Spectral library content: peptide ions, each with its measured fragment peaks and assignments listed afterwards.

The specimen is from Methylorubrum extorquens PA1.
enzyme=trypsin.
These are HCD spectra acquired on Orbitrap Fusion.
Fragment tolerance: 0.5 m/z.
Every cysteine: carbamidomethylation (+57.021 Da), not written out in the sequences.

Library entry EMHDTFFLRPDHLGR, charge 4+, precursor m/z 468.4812
BEGIN PEAKS
peak 482.39 I=1000 (y8²⁺ or y4)
peak 556.08 I=935 (y9²⁺)
peak 120.20 I=637 (imm. F)
peak 403.53 I=467
peak 464.34 I=464
peak 232.07 I=408 (y2)
peak 537.91 I=371 (y13³⁺)
peak 345.12 I=368 (y3)
peak 399.01 I=326
peak 565.42 I=310
peak 725.43 I=289
peak 110.29 I=279
peak 680.60 I=276
peak 630.10 I=269
peak 737.77 I=264
peak 459.57 I=260
peak 494.82 I=250
peak 556.86 I=244
peak 185.13 I=231
peak 483.48 I=230
peak 629.37 I=226
peak 167.16 I=223
peak 129.28 I=202
peak 547.33 I=202
peak 596.24 I=196 (b5-H2O)
peak 175.17 I=194 (y1)
peak 253.01 I=185
peak 605.41 I=184
peak 217.13 I=175
peak 694.37 I=175 (y6)
peak 157.11 I=160
peak 346.13 I=155
peak 686.71 I=155
peak 317.18 I=152
peak 738.50 I=135
peak 615.15 I=133
peak 233.09 I=132
peak 266.94 I=129
peak 434.21 I=129
peak 204.15 I=126
peak 671.10 I=124
peak 726.49 I=119
peak 453.08 I=119
peak 404.14 I=119
peak 706.83 I=119
peak 771.65 I=116
peak 877.67 I=112
peak 380.09 I=109 (b3-H2O)
peak 417.34 I=109
peak 241.75 I=107 (y4²⁺)
peak 169.23 I=106
peak 173.09 I=105
peak 613.85 I=105
peak 679.86 I=105 (y11²⁺)
peak 433.25 I=101
peak 597.33 I=96
peak 676.51 I=94
peak 409.57 I=94
peak 772.59 I=93
peak 705.86 I=93
peak 364.87 I=92
peak 400.34 I=92
peak 455.53 I=88
peak 460.21 I=86
peak 485.78 I=86
peak 473.69 I=86
peak 878.76 I=83
peak 198.31 I=81
peak 513.28 I=79 (b4)
peak 328.12 I=79 (y3-NH3)
peak 442.11 I=78
peak 742.68 I=78
peak 646.30 I=76
peak 436.33 I=75
peak 992.63 I=75
peak 451.17 I=74
peak 143.12 I=73
peak 189.10 I=73
peak 625.16 I=73
peak 776.41 I=73
peak 381.26 I=72
peak 447.07 I=71
peak 370.83 I=71
peak 496.40 I=70
peak 729.31 I=69
peak 993.66 I=69
peak 744.43 I=69
peak 777.48 I=68
peak 766.87 I=68
peak 425.61 I=67
peak 369.21 I=67
peak 302.40 I=66
peak 285.16 I=66
peak 421.51 I=66
peak 367.15 I=66
peak 130.16 I=65
peak 491.99 I=65
peak 352.13 I=65
peak 503.87 I=65
peak 172.06 I=65
END PEAKS
Chance of being right: 99%

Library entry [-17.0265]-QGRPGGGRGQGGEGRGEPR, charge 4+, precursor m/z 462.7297
BEGIN PEAKS
peak 526.50 I=1000 (b17³⁺)
peak 272.10 I=478 (y2)
peak 358.89 I=445
peak 429.06 I=445 (y8²⁺)
peak 517.08 I=430
peak 508.80 I=291 (y16³⁺)
peak 336.25 I=282 (y6²⁺)
peak 589.47 I=281 (b13²⁺)
peak 430.05 I=224
peak 340.96 I=189
peak 381.69 I=168
peak 445.06 I=145
peak 458.41 I=138
peak 359.92 I=116
peak 448.07 I=114
peak 575.33 I=101 (b7-H2O)
peak 342.02 I=72
peak 517.75 I=72
peak 457.64 I=72
peak 550.34 I=71
peak 325.09 I=70 (b3)
peak 446.11 I=66
peak 416.54 I=63
peak 626.87 I=62
peak 400.22 I=61
peak 175.20 I=58 (y1)
peak 476.49 I=56
peak 525.00 I=54
peak 273.14 I=51
peak 361.69 I=49
peak 564.74 I=46
peak 565.51 I=45
peak 558.90 I=43
peak 444.11 I=40
peak 454.18 I=39
peak 617.54 I=38
peak 452.40 I=37
peak 611.54 I=35
peak 149.11 I=34
peak 483.30 I=34
peak 716.11 I=33
peak 576.09 I=31
peak 426.98 I=30
peak 375.76 I=29
peak 308.06 I=29
peak 326.15 I=29
peak 432.05 I=28
peak 374.32 I=28
peak 613.40 I=28
peak 388.00 I=28
peak 387.12 I=27
peak 513.51 I=27
peak 115.23 I=26
peak 375.05 I=26
peak 418.07 I=26
peak 503.42 I=25
peak 675.38 I=24
peak 455.62 I=24
peak 544.61 I=23
peak 225.15 I=23
peak 385.38 I=23
peak 355.09 I=23
peak 443.40 I=23
peak 627.61 I=23
peak 496.58 I=23
peak 597.14 I=23
peak 372.15 I=22
peak 255.07 I=22
peak 474.03 I=22
peak 520.74 I=22
peak 487.83 I=22
peak 536.15 I=21 (b6)
peak 594.58 I=21
peak 590.49 I=21
peak 593.23 I=21 (b7)
peak 780.81 I=20
peak 521.77 I=20
peak 407.89 I=20
peak 705.68 I=19
peak 506.75 I=19
peak 412.61 I=18
peak 362.52 I=18
peak 140.17 I=18
peak 302.78 I=18
peak 438.57 I=18
peak 673.55 I=18
peak 489.55 I=18
peak 610.61 I=18
peak 512.23 I=18
peak 350.01 I=18
peak 342.92 I=17
peak 369.13 I=17
peak 403.77 I=17
peak 401.28 I=17
peak 654.30 I=17
peak 422.03 I=17
peak 223.23 I=17
peak 511.22 I=17
peak 618.27 I=17
peak 382.99 I=17
END PEAKS
Chance of being right: 99%